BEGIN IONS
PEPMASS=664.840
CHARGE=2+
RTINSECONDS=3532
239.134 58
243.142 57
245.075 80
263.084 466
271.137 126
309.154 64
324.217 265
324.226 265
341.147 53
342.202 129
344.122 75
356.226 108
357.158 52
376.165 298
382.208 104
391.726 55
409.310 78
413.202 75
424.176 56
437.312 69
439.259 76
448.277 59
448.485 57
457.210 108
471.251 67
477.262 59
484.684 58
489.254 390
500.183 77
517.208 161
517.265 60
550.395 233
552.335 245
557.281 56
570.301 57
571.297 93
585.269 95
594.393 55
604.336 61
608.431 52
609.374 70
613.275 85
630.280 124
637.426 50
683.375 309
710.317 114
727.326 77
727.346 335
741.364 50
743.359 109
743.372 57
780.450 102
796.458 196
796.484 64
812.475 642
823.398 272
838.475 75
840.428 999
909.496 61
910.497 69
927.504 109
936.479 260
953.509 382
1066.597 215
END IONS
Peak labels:
mz,ion
243.142,a3
245.075,y2-H2O
263.084,y2
271.137,b3
324.226,int PLI
342.202,int LID
376.165,y3
437.312,int PLIL
457.210,int MDPL
471.251,y4-H2O
489.254,y4
500.183,b5-NH3
517.208,b5
550.395,int PLILI
710.317,b7-NH3
727.346,b7
812.475,y7
823.398,b8-NH3
840.428,b8
909.496,y8-H2O
910.497,y8-H2O iso1
927.504,y8
936.479,b9-NH3
953.509,b9
1066.597,b10
Assignment: GNVMDPLILIDE [99%]
Mods: none; Monoisotopic mass: 1327.6694 Da; Share of listed intensity explained: 63%; Cleavages seen: 7 of 11; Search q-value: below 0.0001; From protein: Valine--tRNA ligase (valS, Q9A8N3); Taxon: Caulobacter vibrioides; Cleavage: one end was not made by the enzyme

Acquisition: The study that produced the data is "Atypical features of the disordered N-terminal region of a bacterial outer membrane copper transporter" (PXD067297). organism=Caulobacter vibrioides NA1000. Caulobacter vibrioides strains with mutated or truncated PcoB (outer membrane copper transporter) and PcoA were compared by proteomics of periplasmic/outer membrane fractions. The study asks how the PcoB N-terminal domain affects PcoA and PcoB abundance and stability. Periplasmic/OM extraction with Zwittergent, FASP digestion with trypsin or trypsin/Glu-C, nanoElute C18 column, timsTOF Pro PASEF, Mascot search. The sample: strain: NA1000; medium: PYE. Proteins were digested with trypsin. Mass spectrometer used: timsTOF Pro.